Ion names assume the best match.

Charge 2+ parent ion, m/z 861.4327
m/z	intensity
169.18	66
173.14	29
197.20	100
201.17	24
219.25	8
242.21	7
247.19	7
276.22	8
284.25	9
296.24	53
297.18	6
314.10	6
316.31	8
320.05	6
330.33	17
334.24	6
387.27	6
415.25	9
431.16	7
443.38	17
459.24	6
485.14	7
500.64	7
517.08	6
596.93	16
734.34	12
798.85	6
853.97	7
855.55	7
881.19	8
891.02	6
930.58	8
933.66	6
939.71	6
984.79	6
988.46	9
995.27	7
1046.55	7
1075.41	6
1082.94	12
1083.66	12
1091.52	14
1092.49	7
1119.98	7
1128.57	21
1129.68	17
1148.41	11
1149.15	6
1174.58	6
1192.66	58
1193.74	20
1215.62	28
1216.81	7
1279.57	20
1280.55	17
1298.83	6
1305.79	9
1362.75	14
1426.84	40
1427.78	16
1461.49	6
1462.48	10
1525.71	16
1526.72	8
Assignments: 276.22 [y2 +EK], 734.34 [y6], 1192.66 [y10], 596.93 [y10²⁺], 1279.57 [y11 +S], 1426.84 [y12 +F], 1525.71 [y13 +V], 197.20 [b2 +PV], 296.24 [b3 +V], 443.38 [b4 +F], 988.46 [b9], 387.27 [y3-H2O], 1174.58 [y10-H2O], 1083.66 [b10-H2O], 169.18 [a2], 415.25 [a4], 1193.74 [y10 iso1], 1280.55 [y11 iso1], 1427.78 [y12 iso1], 1526.72 [y13 iso1]
Candidate sequences:
* PVVFSPTLM(ox)LTDEEK, probability 0.99
Calculated mass: 1720.8593 Da; Share of listed intensity explained: 55%; Bond coverage: 6 of 14; Organism: Homo sapiens; Neutral mass: 1720.851 Da

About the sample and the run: Species in the dataset: Homo sapiens and Human coronavirus OC43. The sample: strain: HEK293; material: cells. The peptides come from proteins digested with trypsin. Instrument: Orbitrap Fusion Lumos; fragmentation: HCD. Fragments were measured at unit resolution, so match them within 0.5 m/z.